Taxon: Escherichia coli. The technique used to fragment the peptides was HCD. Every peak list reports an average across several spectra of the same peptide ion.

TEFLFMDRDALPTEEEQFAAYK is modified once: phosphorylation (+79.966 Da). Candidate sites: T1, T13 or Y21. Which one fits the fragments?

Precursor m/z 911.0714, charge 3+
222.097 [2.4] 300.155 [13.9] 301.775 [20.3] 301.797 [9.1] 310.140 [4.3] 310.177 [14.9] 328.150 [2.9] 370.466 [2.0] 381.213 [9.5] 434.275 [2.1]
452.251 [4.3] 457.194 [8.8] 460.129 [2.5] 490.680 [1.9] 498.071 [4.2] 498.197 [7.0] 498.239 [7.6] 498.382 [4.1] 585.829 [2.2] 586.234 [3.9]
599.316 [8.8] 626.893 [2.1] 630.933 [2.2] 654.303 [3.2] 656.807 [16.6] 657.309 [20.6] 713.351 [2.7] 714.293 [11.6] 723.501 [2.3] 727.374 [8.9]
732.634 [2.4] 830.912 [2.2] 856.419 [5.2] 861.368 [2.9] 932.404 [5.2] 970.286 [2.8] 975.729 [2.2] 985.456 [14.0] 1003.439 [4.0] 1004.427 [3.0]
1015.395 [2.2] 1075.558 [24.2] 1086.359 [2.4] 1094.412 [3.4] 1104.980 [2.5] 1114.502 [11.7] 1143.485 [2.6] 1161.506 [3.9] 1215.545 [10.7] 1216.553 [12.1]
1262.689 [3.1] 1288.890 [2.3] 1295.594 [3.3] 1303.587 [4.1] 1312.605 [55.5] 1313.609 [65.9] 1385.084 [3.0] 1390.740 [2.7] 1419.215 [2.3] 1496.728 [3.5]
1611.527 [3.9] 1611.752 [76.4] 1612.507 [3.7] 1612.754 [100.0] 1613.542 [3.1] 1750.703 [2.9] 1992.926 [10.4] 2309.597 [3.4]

Modified at T1: T[Phospho]EFLFMDRDALPTEEEQFAAYK. What is seen for y11(2+) at 656.807, y11 at 1312.605 and y14 at 1611.752 fits T1 and does not fit T13. The evidence from y11(2+) at 656.807, y11 at 1312.605 and y14 at 1611.752 fits T1 and not Y21.

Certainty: 0.99
Fragment matches: {"300.155": "int DAL", "310.140": "int PTE-H2O", "310.177": "y2", "328.150": "int PTE", "381.213": "y3", "452.251": "y4", "457.194": "int PTEE", "586.234": "int PTEEE", "599.316": "y5", "656.807": "y11(2+)", "657.309": "y11(2+) isotope", "713.351": "y12(2+)", "714.293": "int PTEEEQ", "727.374": "y6", "856.419": "y7", "985.456": "y8", "1114.502": "y9", "1215.545": "y10", "1216.553": "y10 isotope", "1295.594": "y11-NH3", "1312.605": "y11", "1313.609": "y11 isotope", "1496.728": "y13", "1611.752": "y14", "1612.754": "y14 isotope"}